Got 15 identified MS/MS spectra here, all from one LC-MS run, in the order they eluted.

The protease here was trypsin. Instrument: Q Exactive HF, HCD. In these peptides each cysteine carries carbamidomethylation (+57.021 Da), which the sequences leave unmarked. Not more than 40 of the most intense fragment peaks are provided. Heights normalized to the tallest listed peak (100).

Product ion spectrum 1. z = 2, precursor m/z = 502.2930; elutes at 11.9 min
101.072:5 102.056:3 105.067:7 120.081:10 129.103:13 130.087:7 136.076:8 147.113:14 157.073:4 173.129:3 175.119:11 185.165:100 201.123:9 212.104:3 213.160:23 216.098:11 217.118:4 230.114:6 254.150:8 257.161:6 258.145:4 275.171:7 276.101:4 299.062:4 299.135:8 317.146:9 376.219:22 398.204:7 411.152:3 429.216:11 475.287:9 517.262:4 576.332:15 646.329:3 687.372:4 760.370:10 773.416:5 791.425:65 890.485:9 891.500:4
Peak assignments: 147.113 (y1), 275.171 (y2), 376.219 (y3), 475.287 (y4), 576.332 (y5), 791.425 (y7), 890.485 (y8), 213.160 (b2), 129.103 (y1-H2O), 130.087 (y1-NH3), 257.161 (y2-H2O), 258.145 (y2-NH3), 687.372 (y6-NH3), 773.416 (y7-H2O), 185.165 (a2), 173.129 (internal TV-CO), 201.123 (internal TV), 212.104 (internal QT-H2O), 216.098 (internal SQ), 230.114 (internal QT), 299.135 (internal SQT-H2O), 317.146 (internal SQT), 101.072 (Q immonium)
Rank 1: LVSQTVTQK (confident)
Molecular formula: C43H78N12O15; Matched intensity: 78%; Termini: one end was not made by the enzyme; Residues whose order the peaks leave open: S3-Q4

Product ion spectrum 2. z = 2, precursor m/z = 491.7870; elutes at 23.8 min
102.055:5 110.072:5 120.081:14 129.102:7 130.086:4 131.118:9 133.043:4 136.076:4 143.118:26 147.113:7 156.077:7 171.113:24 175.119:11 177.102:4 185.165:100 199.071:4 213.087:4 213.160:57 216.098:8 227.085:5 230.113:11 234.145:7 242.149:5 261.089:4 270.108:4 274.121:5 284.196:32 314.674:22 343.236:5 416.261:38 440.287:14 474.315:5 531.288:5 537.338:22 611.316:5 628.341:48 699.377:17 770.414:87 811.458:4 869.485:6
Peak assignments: 175.119 (y1), 416.261 (y4), 531.288 (y5), 628.341 (y6), 314.674 (y6²⁺), 699.377 (y7), 770.414 (y8), 869.485 (y9), 213.160 (b2), 284.196 (b3), 611.316 (y6-NH3), 185.165 (a2), 143.118 (internal VA-CO), 171.113 (internal VA), 213.087 (internal PD), 242.149 (internal VAA), 270.108 (internal PDG)
Rank 1: LVAAPDGIAR (confident)
Molecular formula: C43H75N13O13; Matched intensity: 75%; Termini: one end was not made by the enzyme; Residues whose order the peaks leave open: G7-A9

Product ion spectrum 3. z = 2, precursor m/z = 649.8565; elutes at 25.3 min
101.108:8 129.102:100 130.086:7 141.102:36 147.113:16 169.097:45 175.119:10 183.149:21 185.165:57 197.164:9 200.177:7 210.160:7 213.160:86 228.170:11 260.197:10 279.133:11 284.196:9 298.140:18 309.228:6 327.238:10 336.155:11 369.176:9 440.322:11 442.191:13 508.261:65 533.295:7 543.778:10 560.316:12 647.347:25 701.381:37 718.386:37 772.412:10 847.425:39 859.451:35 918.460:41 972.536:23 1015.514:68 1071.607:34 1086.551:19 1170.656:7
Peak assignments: 175.119 (y1), 560.316 (y5), 647.347 (y6), 718.386 (y7), 847.425 (y8), 918.460 (y9), 1015.514 (y10), 508.261 (y10²⁺), 1086.551 (y11), 543.778 (y11²⁺), 213.160 (b2), 284.196 (b3), 185.165 (a2), 141.102 (internal AP-CO), 169.097 (internal AP), 298.140 (internal PAE), 369.176 (internal APAE)
Rank 1: VLAPAEASSNLAR (confident)
Molecular formula: C55H95N17O19; Matched intensity: 59%; Termini: one end was not made by the enzyme; Residues whose order the peaks leave open: V1-L2, S9-A12

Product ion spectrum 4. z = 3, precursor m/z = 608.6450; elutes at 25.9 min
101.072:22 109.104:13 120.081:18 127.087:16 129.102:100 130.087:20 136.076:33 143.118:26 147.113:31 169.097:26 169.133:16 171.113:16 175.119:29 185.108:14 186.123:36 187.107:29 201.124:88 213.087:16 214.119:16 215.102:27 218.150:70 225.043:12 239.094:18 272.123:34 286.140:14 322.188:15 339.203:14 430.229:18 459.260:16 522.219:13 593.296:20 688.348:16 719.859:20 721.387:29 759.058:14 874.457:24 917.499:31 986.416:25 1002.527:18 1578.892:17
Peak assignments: 147.113 (y1), 218.150 (y2), 430.229 (y4), 593.296 (y5), 721.387 (y6), 917.499 (y8), 459.260 (y8²⁺), 719.859 (y12²⁺), 215.102 (b2), 272.123 (b3), 129.102 (y1-H2O), 130.087 (y1-NH3), 201.124 (y2-NH3), 688.348 (b12-H2O²⁺), 187.107 (a2), 143.118 (internal GI-CO), 171.113 (internal GI), 213.087 (internal DP), 286.140 (internal DGI), 522.219 (internal YDKD), 136.076 (Y immonium)
Rank 1: VDGIYDKDPVKYPDAK via the M+1 peak (confident)
Molecular formula: C83H127N19O27; Matched intensity: 65%; Residues whose order the peaks leave open: V1-D2, Y5-D8, P9-V10, P13-D14

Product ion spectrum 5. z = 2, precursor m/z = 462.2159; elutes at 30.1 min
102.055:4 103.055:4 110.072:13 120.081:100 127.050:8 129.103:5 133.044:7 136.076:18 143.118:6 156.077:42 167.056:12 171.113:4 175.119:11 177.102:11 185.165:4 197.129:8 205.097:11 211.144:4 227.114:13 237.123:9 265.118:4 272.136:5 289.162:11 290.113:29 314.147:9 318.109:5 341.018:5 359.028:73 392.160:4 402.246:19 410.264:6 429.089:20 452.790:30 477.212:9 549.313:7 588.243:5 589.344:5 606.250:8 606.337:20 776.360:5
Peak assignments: 156.077 (y1), 227.114 (y2), 314.147 (y3), 477.212 (y4), 606.250 (y5), 776.360 (y7), 205.097 (b2), 588.243 (y5-H2O), 177.102 (a2), 143.118 (internal GI-CO), 171.113 (internal GI), 102.055 (E immonium), 110.072 (H immonium), 120.081 (F immonium), 136.076 (Y immonium)
Rank 1: FGIEYSAH (confident)
Molecular formula: C43H58N10O13; Matched intensity: 45%; Termini: one end was not made by the enzyme; Residues whose order the peaks leave open: none

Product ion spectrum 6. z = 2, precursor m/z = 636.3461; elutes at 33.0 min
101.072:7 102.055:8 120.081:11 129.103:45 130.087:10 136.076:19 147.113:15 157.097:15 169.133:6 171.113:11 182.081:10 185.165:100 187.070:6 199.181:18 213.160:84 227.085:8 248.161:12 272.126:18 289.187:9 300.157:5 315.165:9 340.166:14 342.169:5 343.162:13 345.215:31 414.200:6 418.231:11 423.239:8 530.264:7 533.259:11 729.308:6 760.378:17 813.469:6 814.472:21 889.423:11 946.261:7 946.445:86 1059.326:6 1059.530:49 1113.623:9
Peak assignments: 147.113 (y1), 289.187 (y3), 418.231 (y4), 533.259 (y5), 760.378 (y7), 889.423 (y8), 946.445 (y9), 1059.530 (y10), 530.264 (y10²⁺), 213.160 (b2), 129.103 (y1-H2O), 130.087 (y1-NH3), 315.165 (y6-NH3²⁺), 185.165 (a2), 171.113 (internal IG), 187.070 (internal GE), 272.126 (internal EAA), 300.157 (internal IGE), 343.162 (internal NLD), 414.200 (internal IGEN), 102.055 (E immonium)
Rank 1: VLIGENLDEAAK (confident)
Molecular formula: C55H94N14O20; Matched intensity: 71%; Termini: one end was not made by the enzyme; Residues whose order the peaks leave open: V1-L2, N6-L7

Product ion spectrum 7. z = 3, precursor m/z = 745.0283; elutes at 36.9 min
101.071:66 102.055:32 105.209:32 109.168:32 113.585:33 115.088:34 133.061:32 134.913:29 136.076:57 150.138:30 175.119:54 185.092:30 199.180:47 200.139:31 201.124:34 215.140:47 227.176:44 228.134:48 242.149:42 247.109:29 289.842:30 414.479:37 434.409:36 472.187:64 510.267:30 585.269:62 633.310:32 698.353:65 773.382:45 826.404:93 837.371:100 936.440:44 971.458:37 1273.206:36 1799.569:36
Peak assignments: 175.119 (y1), 633.310 (y5), 837.371 (y7), 936.440 (y8), 472.187 (b4), 585.269 (b5), 698.353 (b6), 826.404 (b7), 228.134 (internal GAV), 101.071 (Q immonium), 102.055 (E immonium)
Rank 1: CPDVIIQPSTGGAVGM[Oxidation]TDLER via the M+1 peak (fairly confident)
Molecular formula: C92H154N26O34S2; Matched intensity: 43%; Residues whose order the peaks leave open: C1-V4, P8-A13, G15-M16, T17-E20

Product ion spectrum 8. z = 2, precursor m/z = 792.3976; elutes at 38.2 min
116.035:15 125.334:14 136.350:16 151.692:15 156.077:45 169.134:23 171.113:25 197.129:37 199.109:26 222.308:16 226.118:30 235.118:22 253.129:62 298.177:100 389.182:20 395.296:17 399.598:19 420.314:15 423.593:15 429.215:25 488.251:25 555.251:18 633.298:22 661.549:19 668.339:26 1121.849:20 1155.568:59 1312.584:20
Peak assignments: 156.077 (y1), 253.129 (y2), 555.251 (y5), 668.339 (y6), 1155.568 (y10), 199.109 (b2), 298.177 (b3), 429.215 (b4), 235.118 (y2-H2O), 171.113 (a2), 169.134 (internal PV-CO), 197.129 (internal PV), 226.118 (internal PQ), 389.182 (internal PQY), 488.251 (internal PQYV)
Rank 1: TPVMPQYVISQSPH (confident)
Molecular formula: C71H110N18O21S; Matched intensity: 71%; Termini: one end was not made by the enzyme; Residues whose order the peaks leave open: T1-P2, P5-V8, S10-S12

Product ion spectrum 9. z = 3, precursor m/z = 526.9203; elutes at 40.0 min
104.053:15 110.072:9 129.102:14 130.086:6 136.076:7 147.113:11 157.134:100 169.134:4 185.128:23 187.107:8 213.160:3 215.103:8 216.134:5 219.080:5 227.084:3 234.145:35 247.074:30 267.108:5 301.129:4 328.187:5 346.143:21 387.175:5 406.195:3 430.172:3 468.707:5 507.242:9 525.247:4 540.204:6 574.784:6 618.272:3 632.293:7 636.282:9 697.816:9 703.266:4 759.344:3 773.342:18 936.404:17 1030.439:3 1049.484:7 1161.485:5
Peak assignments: 147.113 (y1), 234.145 (y2), 406.195 (y4), 507.242 (y5), 636.282 (y6), 773.342 (y7), 387.175 (y7²⁺), 936.404 (y8), 468.707 (y8²⁺), 1049.484 (y9), 525.247 (y9²⁺), 574.784 (y10²⁺), 632.293 (y11²⁺), 697.816 (y12²⁺), 185.128 (b2), 129.102 (y1-H2O), 130.086 (y1-NH3), 216.134 (y2-H2O), 618.272 (y6-H2O), 157.134 (a2), 187.107 (internal DV-CO), 213.160 (internal VL), 215.103 (internal DV), 219.080 (internal MD-CO), 247.074 (internal MD), 267.108 (internal HE), 301.129 (internal YH), 328.187 (internal DVL), 346.143 (internal MDV), 430.172 (internal YHE), 104.053 (M immonium), 110.072 (H immonium), 136.076 (Y immonium)
Rank 1: AIMDVLYHETGDSK (confident)
Molecular formula: C68H107N17O24S; Matched intensity: 94%; Termini: one end was not made by the enzyme; Residues whose order the peaks leave open: A1-I2, G11-D12

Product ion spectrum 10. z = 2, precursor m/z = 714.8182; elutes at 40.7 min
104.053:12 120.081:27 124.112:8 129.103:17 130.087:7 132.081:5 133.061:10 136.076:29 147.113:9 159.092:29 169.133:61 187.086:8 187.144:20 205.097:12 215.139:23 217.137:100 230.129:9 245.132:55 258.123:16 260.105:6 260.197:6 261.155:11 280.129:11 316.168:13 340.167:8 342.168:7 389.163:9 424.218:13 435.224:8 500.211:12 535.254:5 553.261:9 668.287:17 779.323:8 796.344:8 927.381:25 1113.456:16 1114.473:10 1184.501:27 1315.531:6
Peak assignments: 147.113 (y1), 261.155 (y2), 424.218 (y3), 553.261 (y4), 668.287 (y5), 796.344 (y6), 927.381 (y7), 1113.456 (y8), 1184.501 (y9), 1315.531 (y10), 245.132 (b2), 316.168 (b3), 129.103 (y1-H2O), 130.087 (y1-NH3), 535.254 (y4-H2O), 779.323 (y6-NH3), 217.137 (a2), 230.129 (internal AW-CO), 258.123 (internal AW), 260.105 (internal MQ), 389.163 (internal MAW), 104.053 (M immonium), 136.076 (Y immonium), 159.092 (W immonium)
Rank 1: IMAWMQDEYNK (confident)
Molecular formula: C63H93N15O19S2; Matched intensity: 66%; Termini: one end was not made by the enzyme; Residues whose order the peaks leave open: none

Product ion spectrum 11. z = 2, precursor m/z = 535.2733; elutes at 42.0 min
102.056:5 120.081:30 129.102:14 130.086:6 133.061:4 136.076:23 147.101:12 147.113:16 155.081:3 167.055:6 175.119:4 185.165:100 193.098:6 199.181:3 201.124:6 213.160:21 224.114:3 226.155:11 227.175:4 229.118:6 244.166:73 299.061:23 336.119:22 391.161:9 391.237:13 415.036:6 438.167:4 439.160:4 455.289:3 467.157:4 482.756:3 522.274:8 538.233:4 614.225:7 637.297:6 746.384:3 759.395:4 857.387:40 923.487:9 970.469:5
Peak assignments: 147.113 (y1), 244.166 (y2), 391.237 (y3), 522.274 (y4), 637.297 (y5), 857.387 (y7), 970.469 (y8), 213.160 (b2), 129.102 (y1-H2O), 130.086 (y1-NH3), 226.155 (y2-H2O), 185.165 (a2), 336.119 (internal GYD), 467.157 (internal GYDM), 120.081 (F immonium), 136.076 (Y immonium)
Rank 1: VIGYDMFPK (confident)
Molecular formula: C51H76N10O13S; Matched intensity: 74%; Termini: one end was not made by the enzyme; Residues whose order the peaks leave open: G3-Y4

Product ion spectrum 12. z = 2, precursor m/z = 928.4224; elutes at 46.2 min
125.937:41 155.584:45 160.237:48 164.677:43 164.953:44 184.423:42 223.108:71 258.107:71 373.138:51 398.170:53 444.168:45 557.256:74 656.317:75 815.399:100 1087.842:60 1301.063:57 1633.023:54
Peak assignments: 223.108 (y2), 258.107 (b3), 444.168 (b5), 557.256 (b6), 656.317 (b7)
Rank 1: AGEADLVIAGGTESM[Oxidation]SGAGF (fairly confident)
Molecular formula: C77H122N20O31S; Matched intensity: 35%; Termini: one end was not made by the enzyme; Residues whose order the peaks leave open: A1-E3, A4-D5, I8-A18, G19-F20

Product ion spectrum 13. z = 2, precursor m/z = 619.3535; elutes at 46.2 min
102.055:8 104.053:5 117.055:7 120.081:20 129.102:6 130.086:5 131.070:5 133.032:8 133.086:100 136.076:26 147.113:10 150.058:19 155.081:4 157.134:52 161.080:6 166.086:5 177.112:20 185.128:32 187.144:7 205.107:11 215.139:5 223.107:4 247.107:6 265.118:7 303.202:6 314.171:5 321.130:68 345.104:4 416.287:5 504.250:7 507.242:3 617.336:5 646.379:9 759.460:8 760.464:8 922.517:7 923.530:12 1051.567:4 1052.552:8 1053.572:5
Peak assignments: 147.113 (y1), 303.202 (y3), 416.287 (y4), 646.379 (y6), 759.460 (y7), 922.517 (y8), 1051.567 (y9), 185.128 (b2), 314.171 (b3), 129.102 (y1-H2O), 130.086 (y1-NH3), 157.134 (a2), 507.242 (internal EYLT), 102.055 (E immonium), 136.076 (Y immonium), 760.464 (y7 M+1)
Rank 1: ALEYLTEIGVK via the M+2 peak (confident)
Molecular formula: C57H94N12O18; Matched intensity: 36%; Residues whose order the peaks leave open: A1-L2, T6-E7, G9-V10

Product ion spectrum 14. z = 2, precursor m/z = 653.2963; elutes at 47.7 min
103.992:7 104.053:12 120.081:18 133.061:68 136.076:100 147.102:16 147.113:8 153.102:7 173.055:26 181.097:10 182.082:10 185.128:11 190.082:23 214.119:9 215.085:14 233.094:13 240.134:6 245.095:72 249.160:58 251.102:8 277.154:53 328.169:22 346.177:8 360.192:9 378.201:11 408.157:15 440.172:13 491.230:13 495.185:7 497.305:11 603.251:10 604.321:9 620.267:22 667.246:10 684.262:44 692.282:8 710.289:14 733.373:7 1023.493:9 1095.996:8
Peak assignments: 133.061 (y1), 190.082 (y2), 440.172 (y4), 684.262 (y6), 277.154 (b2), 173.055 (y2-NH3), 620.267 (y6-CH4SO), 667.246 (y6-NH3), 491.230 (b4-H2O), 604.321 (b5-H2O), 249.160 (a2), 215.085 (internal MT-H2O), 233.094 (internal MT), 245.095 (internal PM[Oxidation]), 251.102 (internal YS), 328.169 (internal LMT-H2O), 346.177 (internal LMT), 408.157 (internal PM[Oxidation]Y), 104.053 (M immonium), 136.076 (Y immonium)
Rank 1: YLMTLPM[Oxidation]YSGN (confident)
Molecular formula: C58H88N12O18S2; Matched intensity: 75%; Termini: one end was not made by the enzyme; Residues whose order the peaks leave open: Y1-L2, M3-L5, P6-M7, Y8-S9

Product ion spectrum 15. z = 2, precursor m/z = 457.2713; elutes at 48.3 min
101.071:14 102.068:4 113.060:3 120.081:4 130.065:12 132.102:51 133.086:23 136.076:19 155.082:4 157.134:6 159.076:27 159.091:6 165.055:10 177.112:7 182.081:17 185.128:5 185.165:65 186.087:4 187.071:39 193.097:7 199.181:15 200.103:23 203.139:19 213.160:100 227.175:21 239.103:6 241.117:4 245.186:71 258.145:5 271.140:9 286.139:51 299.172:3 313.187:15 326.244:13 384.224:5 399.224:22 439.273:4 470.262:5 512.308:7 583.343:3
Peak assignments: 132.102 (y1), 203.139 (y2), 187.071 (b2), 286.139 (b3), 399.224 (b4), 512.308 (b5), 583.343 (b6), 185.128 (y2-H2O), 313.187 (y3-H2O), 384.224 (y4-H2O), 159.076 (a2), 258.145 (a3), 271.140 (internal AQA), 326.244 (internal VII), 101.071 (Q immonium)
Rank 1: DAVIIAQAL (confident)
Molecular formula: C41H72N10O13; Matched intensity: 39%; Termini: one end was not made by the enzyme; Residues whose order the peaks leave open: D1-A2